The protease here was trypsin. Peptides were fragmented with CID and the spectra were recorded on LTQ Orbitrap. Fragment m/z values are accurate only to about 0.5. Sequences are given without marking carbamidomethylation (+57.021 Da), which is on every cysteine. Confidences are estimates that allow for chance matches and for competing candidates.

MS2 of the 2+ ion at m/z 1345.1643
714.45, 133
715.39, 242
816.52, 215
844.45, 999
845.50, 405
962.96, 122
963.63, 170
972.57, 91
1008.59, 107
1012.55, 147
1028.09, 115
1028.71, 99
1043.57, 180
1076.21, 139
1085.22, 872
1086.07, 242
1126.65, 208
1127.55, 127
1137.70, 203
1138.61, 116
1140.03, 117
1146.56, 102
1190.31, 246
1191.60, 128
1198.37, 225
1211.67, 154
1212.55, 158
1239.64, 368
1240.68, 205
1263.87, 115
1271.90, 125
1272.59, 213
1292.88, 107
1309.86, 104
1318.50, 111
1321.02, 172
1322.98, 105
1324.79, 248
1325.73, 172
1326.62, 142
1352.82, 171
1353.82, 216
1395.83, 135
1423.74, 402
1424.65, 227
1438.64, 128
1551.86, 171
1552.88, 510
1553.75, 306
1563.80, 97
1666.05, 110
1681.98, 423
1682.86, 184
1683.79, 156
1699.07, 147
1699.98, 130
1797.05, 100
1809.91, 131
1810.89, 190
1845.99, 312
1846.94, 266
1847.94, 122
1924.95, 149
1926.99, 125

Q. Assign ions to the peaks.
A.
1008.59: y8
1137.70: y9
1563.80: y13
1845.99: y16
715.39: b7
844.45: b8
1012.55: b10
1126.65: b11
1239.64: b12
1352.82: b13
1423.74: b14
1552.88: b15
1681.98: b16
1809.91: b17
1924.95: b18
1085.22: b20++
816.52: a8
1211.67: a12
1324.79: a13
1395.83: a14
845.50: b8 M+1
1127.55: b11 M+1
1138.61: y9 M+1
1240.68: b12 M+1
1424.65: b14 M+1
1553.75: b15 M+1
1682.86: b16 M+1
1846.94: y16 M+1

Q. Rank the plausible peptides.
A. RAAGEVMEPANLLAEEKDEDLLFE
Chance of being right: 0.90
Alternative assignments: none close